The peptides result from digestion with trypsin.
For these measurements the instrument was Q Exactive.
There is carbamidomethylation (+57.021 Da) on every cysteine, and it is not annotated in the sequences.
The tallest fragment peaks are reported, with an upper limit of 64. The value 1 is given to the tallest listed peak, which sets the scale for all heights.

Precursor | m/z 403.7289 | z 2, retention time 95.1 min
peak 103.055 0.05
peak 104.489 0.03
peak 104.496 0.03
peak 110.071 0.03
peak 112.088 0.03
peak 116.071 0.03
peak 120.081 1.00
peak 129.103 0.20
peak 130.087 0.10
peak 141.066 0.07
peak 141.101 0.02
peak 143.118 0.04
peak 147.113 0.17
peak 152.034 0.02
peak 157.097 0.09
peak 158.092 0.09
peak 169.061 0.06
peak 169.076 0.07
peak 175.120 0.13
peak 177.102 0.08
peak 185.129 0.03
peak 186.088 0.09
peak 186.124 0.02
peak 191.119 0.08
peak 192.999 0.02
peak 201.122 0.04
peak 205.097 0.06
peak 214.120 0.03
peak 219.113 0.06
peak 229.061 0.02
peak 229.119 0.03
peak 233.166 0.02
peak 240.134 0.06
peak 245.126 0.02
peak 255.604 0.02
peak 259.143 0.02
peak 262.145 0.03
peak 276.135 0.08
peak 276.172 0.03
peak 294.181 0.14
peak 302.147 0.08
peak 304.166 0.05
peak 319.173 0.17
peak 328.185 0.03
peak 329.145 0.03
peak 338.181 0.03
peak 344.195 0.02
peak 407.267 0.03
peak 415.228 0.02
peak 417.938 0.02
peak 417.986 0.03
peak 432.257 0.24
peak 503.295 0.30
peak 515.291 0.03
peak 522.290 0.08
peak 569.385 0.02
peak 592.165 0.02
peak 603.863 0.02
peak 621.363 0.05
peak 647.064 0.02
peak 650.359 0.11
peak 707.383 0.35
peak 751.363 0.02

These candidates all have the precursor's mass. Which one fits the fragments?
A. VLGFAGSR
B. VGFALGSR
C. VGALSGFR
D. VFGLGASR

B.

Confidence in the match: secure, 99%
Ions assigned: y1 = 175.12 | y3 = 319.17 | y4 = 432.26 | y5 = 503.30 | y6 = 650.36 | y7 = 707.38 | b2 = 157.10 | b3 = 304.17 | y1-NH3 = 158.09 | y2-NH3 = 245.13 | y3-NH3 = 302.15 | y4-NH3 = 415.23 | a2 = 129.10 | a3 = 276.17 | int GF-CO = 177.10 | int AL = 185.13 | int FA-CO = 191.12 | int GF = 205.10 | int FA = 219.11 | int GFA = 276.14 | imm. R-NH3 = 112.09 | imm. F = 120.08